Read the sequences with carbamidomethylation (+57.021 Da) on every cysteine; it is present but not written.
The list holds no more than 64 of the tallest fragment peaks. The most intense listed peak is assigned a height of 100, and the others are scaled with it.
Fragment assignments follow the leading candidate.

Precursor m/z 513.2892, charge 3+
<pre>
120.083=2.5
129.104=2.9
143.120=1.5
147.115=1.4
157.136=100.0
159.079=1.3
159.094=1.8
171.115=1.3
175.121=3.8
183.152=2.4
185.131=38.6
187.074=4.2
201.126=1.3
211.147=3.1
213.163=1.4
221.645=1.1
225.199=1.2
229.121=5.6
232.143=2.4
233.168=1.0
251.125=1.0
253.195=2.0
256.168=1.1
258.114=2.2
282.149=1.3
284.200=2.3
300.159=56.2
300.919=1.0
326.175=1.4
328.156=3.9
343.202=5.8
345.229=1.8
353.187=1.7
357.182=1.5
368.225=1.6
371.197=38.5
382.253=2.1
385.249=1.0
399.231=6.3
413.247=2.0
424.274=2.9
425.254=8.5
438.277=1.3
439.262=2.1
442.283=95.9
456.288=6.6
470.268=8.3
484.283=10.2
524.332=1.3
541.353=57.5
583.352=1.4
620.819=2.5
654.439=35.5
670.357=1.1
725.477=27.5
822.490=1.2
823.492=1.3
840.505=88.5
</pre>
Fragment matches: 147.115 is y1 +K, 620.819 is y10^2+, 185.131 is b2 +IA, 157.136 is a2, 120.083 is imm F
Best hit: IAIFDEDKVVFNK
Confidence: 85%
Explained intensity: 22%; Bond coverage: 3 of 12; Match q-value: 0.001; Species: Brochothrix thermosphacta; Residues whose order the peaks leave open: I1-A2, F4-N12

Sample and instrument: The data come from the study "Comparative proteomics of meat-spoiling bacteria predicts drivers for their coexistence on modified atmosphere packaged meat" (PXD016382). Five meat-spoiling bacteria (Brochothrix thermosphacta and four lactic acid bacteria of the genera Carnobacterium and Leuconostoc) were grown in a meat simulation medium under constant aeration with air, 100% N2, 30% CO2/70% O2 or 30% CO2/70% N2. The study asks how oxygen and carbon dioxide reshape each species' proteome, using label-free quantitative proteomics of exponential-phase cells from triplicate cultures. Sample conditions: material: bacterial cells; medium: meat simulation medium; time: exponential growth phase. Digest: trypsin. How were the spectra acquired? On Q Exactive HF-X, using HCD.